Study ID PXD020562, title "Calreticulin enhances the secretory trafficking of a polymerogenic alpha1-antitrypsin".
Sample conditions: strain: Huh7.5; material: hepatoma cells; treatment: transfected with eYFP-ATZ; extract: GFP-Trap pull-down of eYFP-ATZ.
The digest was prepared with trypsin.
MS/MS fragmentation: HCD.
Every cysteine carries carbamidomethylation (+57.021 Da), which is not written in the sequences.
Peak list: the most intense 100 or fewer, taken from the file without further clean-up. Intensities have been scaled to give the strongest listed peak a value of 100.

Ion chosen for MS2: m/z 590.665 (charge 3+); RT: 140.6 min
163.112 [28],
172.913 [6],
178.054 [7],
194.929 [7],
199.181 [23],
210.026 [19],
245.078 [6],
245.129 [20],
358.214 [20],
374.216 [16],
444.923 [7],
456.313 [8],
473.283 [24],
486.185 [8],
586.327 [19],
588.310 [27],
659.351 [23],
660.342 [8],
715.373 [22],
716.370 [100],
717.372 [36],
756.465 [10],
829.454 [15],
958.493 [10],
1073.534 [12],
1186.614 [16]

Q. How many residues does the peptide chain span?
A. It has 16 residues.

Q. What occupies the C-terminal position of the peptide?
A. That is arginine (R).

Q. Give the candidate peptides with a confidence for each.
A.
* IIPFILDEIGADVQAR: very strong, 99%

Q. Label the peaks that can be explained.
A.
a2: 199.181
internal DE: 245.078
internal PF: 245.129
internal IPF: 358.214
y3: 374.216
y4: 473.283
internal PFILD: 586.327
y5: 588.310
y6: 659.351
y13-NH3^2: 715.373
y7: 716.370
y7 M+1: 717.372
y8: 829.454
y9: 958.493
y10: 1073.534
y11: 1186.614

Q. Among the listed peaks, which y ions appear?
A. y3, y4, y5, y6, y7, y8, y9, y10 and y11.

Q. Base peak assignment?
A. That's y7 at m/z 716.370, in other words the last 7 residues (GADVQAR), charge 1+.

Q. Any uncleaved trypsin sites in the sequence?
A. No missed cleavages.

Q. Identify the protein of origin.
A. Pyrroline-5-carboxylate reductase 2 (PYCR2, Q96C36), residues 74 to 89.